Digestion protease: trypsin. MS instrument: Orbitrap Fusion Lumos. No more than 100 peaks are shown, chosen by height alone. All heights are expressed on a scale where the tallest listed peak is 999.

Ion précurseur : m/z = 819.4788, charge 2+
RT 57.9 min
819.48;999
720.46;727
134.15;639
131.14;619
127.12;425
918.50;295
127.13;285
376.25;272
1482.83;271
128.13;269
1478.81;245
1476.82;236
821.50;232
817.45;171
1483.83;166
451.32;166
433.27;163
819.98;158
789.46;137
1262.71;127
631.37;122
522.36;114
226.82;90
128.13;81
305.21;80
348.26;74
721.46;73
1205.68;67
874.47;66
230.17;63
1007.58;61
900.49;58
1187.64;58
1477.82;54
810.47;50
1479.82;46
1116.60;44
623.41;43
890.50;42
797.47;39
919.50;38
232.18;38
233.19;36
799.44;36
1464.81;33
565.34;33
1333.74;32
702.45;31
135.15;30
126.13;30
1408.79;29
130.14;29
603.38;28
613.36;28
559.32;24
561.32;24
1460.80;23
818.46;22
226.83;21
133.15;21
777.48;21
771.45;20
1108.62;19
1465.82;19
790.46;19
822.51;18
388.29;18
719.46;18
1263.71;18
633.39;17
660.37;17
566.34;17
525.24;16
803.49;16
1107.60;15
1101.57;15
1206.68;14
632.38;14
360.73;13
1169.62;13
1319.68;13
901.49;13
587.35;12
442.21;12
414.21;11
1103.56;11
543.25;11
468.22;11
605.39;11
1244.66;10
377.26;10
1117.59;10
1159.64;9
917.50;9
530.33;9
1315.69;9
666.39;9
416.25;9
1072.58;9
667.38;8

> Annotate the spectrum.
ion	m/z
reporter ion	126.13
reporter ion	127.12
reporter ion	127.13
reporter ion	128.13
reporter ion	128.13
reporter ion	130.14
reporter ion	131.14
reporter ion	133.15
reporter ion	134.15
reporter ion	135.15
cleaved tag	305.21
a_1	348.26
b_1	376.25
b_1 13C	377.26
b_2	433.27
internal GPTW	442.21
y_1	451.32
y_2	522.36
b_3	530.33
a_4	603.38
y_3-H2O	605.39
b_4-H2O	613.36
y_3	623.41
b_4	631.37
b_4 13C	632.38
y_4-H2O	702.45
y_4	720.46
y_4 13C	721.46
a_5	789.46
a_5 13C	790.46
b_5-H2O	799.44
y_5-H2O	803.49
parent-H2O++	810.47
b_5	817.45
b_5 13C	818.46
parent++	819.48
parent++ 13C	819.98
y_5	821.50
y_5 13C	822.51
a_6	890.50
b_6-H2O	900.49
b_6-H2O 13C	901.49
b_6	918.50
b_6 13C	919.50
y_6	1007.58
b_8	1116.60
b_8 13C	1117.59
a_9	1159.64
b_9-H2O	1169.62
b_9	1187.64
y_8	1205.68
y_8 13C	1206.68
y_9	1262.71
y_9 13C	1263.71

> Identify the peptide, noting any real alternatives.
1. (tmtpro)-AGPTWTPTAK(tmtpro)	99%

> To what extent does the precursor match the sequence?
The m/z should be 819.4790 in theory, so the error is -0.2 ppm.

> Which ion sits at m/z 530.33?
The ion observed at m/z 530.33 is b_3. It represents the first 3 residues (AGP), charge 1+.